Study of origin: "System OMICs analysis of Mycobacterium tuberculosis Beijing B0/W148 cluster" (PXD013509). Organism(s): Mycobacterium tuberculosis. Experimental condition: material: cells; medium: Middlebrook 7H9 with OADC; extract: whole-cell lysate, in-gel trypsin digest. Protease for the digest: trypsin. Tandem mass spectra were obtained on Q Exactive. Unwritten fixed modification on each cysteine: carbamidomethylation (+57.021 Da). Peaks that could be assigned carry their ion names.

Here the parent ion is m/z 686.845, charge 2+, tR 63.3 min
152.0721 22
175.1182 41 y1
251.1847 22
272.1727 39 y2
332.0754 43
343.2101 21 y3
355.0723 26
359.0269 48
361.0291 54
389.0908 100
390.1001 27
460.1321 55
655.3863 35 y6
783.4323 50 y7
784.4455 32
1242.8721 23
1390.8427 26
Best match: CMGGAIQAQLAPR, fairly high, 90%
Modified residues: only the fixed ones | Formula: C56H97N19O17S2 | Calculated monoisotopic mass: 1371.6751 Da | Explained intensity: 28% | Bonds covered: 5 of 12 | Precursor neutral mass: 1371.675 Da